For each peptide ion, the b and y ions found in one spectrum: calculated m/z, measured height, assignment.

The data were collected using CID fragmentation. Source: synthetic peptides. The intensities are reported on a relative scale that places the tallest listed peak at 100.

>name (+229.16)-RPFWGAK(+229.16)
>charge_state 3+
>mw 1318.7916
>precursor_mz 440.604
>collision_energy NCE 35
188.642[4] y1^2;
193.639[5] b1^2;
224.160[3] y2^2;
242.166[1] b2^2;
252.671[2] y3^2;
315.700[12] b3^2;
345.710[9] y4^2;
376.276[60] y1;
386.271[40] b1;
408.740[20] b4^2;
419.245[60] y5^2;
447.313[24] y2;
467.771[14] y6^2;
472.769[11] b6^2;
483.324[4] b2;
504.334[100] y3;
630.393[9] b3;
690.414[14] y4;
816.472[1] b4;
837.482[1] y5;
873.493[1] b5;
934.535[3] y6;
944.530[1] b6

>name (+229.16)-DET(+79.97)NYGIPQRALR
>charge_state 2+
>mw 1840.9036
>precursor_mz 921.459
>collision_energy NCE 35
345.197[59] b1;
359.240[9] y3;
427.272[3] y7^2;
455.783[4] y8^2;
474.240[26] b2;
515.341[2] y4;
537.314[1] y9^2;
594.336[4] y10^2;
643.400[3] y5;
655.254[4] b3;
684.843[2] y11^2;
740.453[100] y6;
742.343[3] b10^2;
749.364[19] y12^2;
769.297[4] b4;
777.861[4] b11^2;
834.403[22] b12^2;
853.537[19] y7;
910.558[11] y8;
932.360[9] b5;
989.381[10] b6;
1073.621[15] y9;
1102.466[54] b7;
1187.664[46] y10;
1327.577[1] b9;
1368.678[13] y11;
1483.678[4] b10;
1497.721[25] y12;
1554.715[2] b11;
1667.799[9] b12

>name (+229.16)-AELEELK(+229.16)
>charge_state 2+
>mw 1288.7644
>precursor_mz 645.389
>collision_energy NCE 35
301.207[30] b1;
374.226[1] y4^2;
376.276[56] y1;
430.250[85] b2;
430.768[15] y5^2;
489.360[98] y2;
495.289[3] y6^2;
543.334[51] b3;
618.402[77] y3;
672.377[74] b4;
747.445[55] y4;
801.419[100] b5;
860.529[77] y5;
914.503[47] b6;
989.572[45] y6

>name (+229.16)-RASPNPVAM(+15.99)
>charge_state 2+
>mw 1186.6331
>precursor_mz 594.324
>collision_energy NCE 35
237.090[9] y2;
378.222[9] b5^2;
386.271[3] b1;
426.748[28] b6^2;
433.212[16] y4;
457.308[3] b2;
476.282[95] b7^2;
511.801[100] b8^2;
544.340[12] b3;
547.254[6] y5;
644.307[5] y6;
731.339[3] y7;
755.436[26] b5;
951.557[24] b7;
1022.594[15] b8

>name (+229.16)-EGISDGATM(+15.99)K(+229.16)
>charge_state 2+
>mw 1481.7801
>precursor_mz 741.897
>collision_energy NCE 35
359.213[18] b1;
376.276[12] y1;
416.234[12] b2;
529.318[18] b3;
616.350[12] b4;
624.359[6] y3;
731.377[100] b5;
752.417[53] y5;
859.436[12] b7;
954.476[12] y7;
960.484[6] b8;
1124.582[12] y9

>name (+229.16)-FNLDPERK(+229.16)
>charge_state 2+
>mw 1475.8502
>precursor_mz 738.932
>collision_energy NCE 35
376.276[15] y1;
377.239[5] b1;
379.740[8] y4^2;
491.282[2] b2;
532.377[9] y2;
550.817[3] y7^2;
551.298[2] b7^2;
604.366[5] b3;
661.419[14] y3;
719.393[100] b4;
758.472[87] y4;
816.445[2] b5;
873.499[1] y5;
945.488[5] b6;
1100.626[2] y7;
1101.589[7] b7

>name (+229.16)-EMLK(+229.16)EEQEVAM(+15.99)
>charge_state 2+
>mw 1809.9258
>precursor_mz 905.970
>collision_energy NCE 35
359.213[2] b1;
490.253[2] b2;
545.323[4] b5^2;
603.337[2] b3;
609.844[6] b6^2;
673.873[12] b7^2;
738.394[49] b8^2;
787.929[98] b9^2;
823.447[100] b10^2;
960.595[3] b4;
1089.638[3] b5;
1208.603[2] y8;
1218.680[4] b6;
1321.687[1] y9;
1346.739[2] b7;
1452.728[1] y10;
1475.782[2] b8;
1574.850[2] b9

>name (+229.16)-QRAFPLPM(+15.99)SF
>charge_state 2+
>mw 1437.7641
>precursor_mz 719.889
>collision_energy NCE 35
253.118[4] y2;
358.229[4] b1;
400.154[3] y3;
415.248[7] b5^2;
471.790[24] b6^2;
497.206[51] y4;
514.330[6] b2;
520.316[18] b7^2;
585.367[8] b3;
593.834[31] b8^2;
610.291[2] y5;
637.350[55] b9^2;
707.343[11] y6;
732.435[29] b4;
829.488[3] b5;
854.412[5] y7;
925.449[23] y8;
942.572[100] b6;
1081.550[3] y9;
1186.660[1] b8

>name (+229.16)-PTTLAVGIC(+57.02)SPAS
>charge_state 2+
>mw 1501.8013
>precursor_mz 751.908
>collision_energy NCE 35
274.140[18] y3;
361.172[11] y4;
428.271[6] b2;
521.202[52] y5;
529.318[4] b3;
634.286[4] y6;
642.402[35] b4;
691.308[79] y7;
713.440[21] b5;
790.376[17] y8;
812.508[83] b6;
861.413[11] y9;
869.529[10] b7;
974.498[3] y10;
982.613[100] b8;
1075.545[1] y11;
1142.644[20] b9;
1229.676[28] b10

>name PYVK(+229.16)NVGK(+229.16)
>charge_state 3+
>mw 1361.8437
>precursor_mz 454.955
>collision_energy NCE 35
261.123[9] b2;
359.228[25] b4^2;
360.192[10] b3;
376.276[9] y1;
416.250[24] b5^2;
433.297[100] y2;
465.784[30] b6^2;
494.295[2] b7^2;
502.337[28] y5^2;
532.366[9] y3;
551.871[28] y6^2;
633.403[6] y7^2;
646.409[10] y4;
717.450[2] b4;
831.493[1] b5

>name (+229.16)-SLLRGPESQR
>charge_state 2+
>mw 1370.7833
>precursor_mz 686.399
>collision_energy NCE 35
303.178[11] y2;
308.656[4] y5^2;
317.202[9] b1;
337.167[6] y6^2;
378.750[9] b5^2;
390.210[87] y3;
415.217[21] y7^2;
430.286[17] b2;
471.759[2] y8^2;
491.798[19] b7^2;
519.252[2] y4;
528.301[6] y9^2;
535.314[9] b8^2;
543.370[23] b3;
599.343[43] b9^2;
616.305[17] y5;
673.326[57] y6;
699.471[32] b4;
756.493[11] b5;
829.427[4] y7;
853.546[2] b6;
942.512[4] y8;
982.588[100] b7;
1069.620[9] b8;
1197.679[53] b9

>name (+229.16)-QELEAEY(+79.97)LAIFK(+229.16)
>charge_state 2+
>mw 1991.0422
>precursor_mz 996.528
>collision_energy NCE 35
358.229[18] b1;
376.276[95] y1;
487.271[46] b2;
523.344[92] y2;
532.293[5] y6^2;
596.814[2] y7^2;
600.355[49] b3;
632.333[5] y8^2;
636.428[44] y3;
696.854[6] y9^2;
707.465[47] y4;
729.398[100] b4;
753.396[2] y10^2;
800.435[38] b5;
817.918[12] y11^2;
820.549[33] y5;
929.478[66] b6;
1063.579[41] y6;
1172.507[29] b7;
1192.622[8] y7;
1263.659[70] y8;
1285.591[38] b8;
1356.629[43] b9;
1469.713[68] b10;
1505.785[21] y10;
1616.781[50] b11;
1634.828[16] y11